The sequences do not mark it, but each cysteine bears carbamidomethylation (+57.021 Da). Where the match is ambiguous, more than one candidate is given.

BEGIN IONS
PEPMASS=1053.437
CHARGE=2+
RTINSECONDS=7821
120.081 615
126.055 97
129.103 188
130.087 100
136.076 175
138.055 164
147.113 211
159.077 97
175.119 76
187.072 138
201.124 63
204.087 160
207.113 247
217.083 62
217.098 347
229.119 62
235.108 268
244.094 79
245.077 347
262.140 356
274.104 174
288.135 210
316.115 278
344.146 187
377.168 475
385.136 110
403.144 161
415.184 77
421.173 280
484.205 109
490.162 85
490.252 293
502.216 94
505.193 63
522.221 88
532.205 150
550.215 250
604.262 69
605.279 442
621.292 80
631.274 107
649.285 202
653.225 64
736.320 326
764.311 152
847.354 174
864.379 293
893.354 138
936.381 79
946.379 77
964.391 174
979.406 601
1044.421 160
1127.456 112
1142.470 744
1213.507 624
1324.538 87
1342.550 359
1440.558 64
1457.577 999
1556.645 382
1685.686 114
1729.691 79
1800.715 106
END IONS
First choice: FSADEVDEAYDQMDIDDK
Probability correct: 99%
Modified residues: none
Chemical formula: C88H128N20O38S
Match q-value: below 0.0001
Source protein: Myosin regulatory light chain 2 (Q1HPS0)
Stretches of unproven order: F1-S2
Identified fragments: F immonium 120.081 | y1-H2O 129.103 | y1-NH3 130.087 | Y immonium 136.076 | y1 147.113 | int SA 159.077 | int AD 187.072 | int EV-CO 201.124 | a2 207.113 | int DE-CO 217.083 | b2-H2O 217.098 | int EV 229.119 | b2 235.108 | int DQ 244.094 | int DE 245.077 | y2 262.140 | int SAD 274.104 | b3-H2O 288.135 | int ADE 316.115 | int DEV 344.146 | y3 377.168 | int SADE 403.144 | int ADEV 415.184 | b4 421.173 | int DQMD 490.162 | y4 490.252 | a5 522.221 | b5-H2O 532.205 | b5 550.215 | y5 605.279 | a6 621.292 | b6-H2O 631.274 | b6 649.285 | y6 736.320 | b7 764.311 | y7-NH3 847.354 | y7 864.379 | b8 893.354 | y16++ 936.381 | b9-H2O 946.379 | b9 964.391 | y8 979.406 | p-H2O++ 1044.421 | b10 1127.456 | y9 1142.470 | y10 1213.507 | y11-H2O 1324.538 | y11 1342.550 | y12-NH3 1440.558 | y12 1457.577 | y13 1556.645 | y14 1685.686 | b15 1729.691 | y15 1800.715

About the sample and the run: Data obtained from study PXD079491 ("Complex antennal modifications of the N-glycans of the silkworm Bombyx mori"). Organism of origin: Bombyx mori. Sample details: extract: HILIC glycopeptide enrichment, trypsin in-solution digest. Protein cleavage by trypsin. Instrument: Q Exactive HF, HCD.